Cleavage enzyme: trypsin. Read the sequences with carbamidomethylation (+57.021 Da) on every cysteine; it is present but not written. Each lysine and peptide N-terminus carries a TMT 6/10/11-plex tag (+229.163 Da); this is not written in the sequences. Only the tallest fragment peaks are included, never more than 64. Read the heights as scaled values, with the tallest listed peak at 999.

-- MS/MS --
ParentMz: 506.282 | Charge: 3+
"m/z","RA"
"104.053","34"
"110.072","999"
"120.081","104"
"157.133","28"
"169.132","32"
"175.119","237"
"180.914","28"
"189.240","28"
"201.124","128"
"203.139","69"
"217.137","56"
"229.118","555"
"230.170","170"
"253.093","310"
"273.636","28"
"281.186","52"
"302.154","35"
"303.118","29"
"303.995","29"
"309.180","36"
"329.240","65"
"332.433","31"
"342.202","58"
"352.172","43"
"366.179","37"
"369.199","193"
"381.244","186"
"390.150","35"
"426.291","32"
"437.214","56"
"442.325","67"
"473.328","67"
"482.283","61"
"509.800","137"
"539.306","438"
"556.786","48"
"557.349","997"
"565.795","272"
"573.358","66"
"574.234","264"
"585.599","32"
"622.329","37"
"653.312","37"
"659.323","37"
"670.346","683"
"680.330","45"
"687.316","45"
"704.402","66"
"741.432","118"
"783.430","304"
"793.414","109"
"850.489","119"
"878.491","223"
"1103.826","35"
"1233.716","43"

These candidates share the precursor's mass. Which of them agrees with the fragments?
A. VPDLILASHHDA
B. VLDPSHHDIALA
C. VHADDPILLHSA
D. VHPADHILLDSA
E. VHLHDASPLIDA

B: VLDPSHHDIALA.

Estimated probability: 99%
Peak assignments: 203.139 -> y2+, 329.240 -> b1+, 442.325 -> b2+, 557.349 -> b3+, 741.432 -> b5+, 878.491 -> b6+, 565.795 -> b8++, 622.329 -> b9++, 556.786 -> b8-H2O++, 366.179 -> int(HDI), 390.150 -> int(HHD), 437.214 -> int(HDIA), 574.234 -> int(PSHHD), 687.316 -> int(PSHHDI), 110.072 -> H immonium, 230.170 -> tag ion